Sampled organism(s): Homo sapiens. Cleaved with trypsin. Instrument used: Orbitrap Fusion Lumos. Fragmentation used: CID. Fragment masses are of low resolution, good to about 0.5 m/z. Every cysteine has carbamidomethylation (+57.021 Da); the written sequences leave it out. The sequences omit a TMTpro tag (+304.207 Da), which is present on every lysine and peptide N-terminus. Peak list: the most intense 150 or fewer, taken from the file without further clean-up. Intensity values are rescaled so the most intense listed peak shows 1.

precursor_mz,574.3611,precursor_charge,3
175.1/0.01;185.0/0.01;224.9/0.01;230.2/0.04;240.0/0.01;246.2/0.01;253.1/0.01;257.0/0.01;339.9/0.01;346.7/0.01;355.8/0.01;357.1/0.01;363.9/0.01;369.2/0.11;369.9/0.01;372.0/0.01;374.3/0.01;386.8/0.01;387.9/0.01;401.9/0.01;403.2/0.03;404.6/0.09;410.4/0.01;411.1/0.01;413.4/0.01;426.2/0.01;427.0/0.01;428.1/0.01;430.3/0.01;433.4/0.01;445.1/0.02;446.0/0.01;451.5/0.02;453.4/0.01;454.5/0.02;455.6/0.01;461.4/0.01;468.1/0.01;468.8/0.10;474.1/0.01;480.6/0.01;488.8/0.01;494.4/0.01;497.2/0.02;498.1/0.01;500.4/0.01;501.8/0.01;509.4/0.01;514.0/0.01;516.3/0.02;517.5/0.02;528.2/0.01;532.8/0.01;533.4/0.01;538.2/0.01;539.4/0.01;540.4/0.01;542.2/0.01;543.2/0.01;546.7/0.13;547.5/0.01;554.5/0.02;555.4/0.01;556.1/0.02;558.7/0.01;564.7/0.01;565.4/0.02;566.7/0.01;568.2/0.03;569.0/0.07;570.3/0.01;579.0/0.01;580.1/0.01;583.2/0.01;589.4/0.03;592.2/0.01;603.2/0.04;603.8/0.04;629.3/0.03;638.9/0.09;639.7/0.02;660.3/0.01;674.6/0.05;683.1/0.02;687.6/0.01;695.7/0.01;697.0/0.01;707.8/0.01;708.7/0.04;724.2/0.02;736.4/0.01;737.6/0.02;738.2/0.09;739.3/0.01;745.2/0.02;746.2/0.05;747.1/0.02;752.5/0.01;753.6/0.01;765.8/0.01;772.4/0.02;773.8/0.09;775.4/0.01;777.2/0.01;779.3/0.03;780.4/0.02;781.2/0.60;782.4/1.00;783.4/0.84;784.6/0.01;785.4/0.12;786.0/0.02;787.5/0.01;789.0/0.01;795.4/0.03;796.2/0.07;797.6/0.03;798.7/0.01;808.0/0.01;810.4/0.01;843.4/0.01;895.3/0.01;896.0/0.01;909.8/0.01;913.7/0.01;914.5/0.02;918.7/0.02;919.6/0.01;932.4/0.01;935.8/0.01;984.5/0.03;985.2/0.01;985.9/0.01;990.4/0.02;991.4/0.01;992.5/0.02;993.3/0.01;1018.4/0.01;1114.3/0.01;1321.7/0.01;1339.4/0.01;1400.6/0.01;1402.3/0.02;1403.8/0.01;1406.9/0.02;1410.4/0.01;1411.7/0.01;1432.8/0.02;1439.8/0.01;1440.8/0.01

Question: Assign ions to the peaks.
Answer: y6 = 629.3; y8 = 785.4; y10 = 984.5; b1++ = 369.2; b2++ = 404.6; b3++ = 468.8; b5++ = 546.7; b6++ = 603.8; b7++ = 638.9; b8++ = 674.6; b9++ = 738.2; b10++ = 773.8

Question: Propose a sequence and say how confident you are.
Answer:
1. KAQGVLAAQAR, probability 99%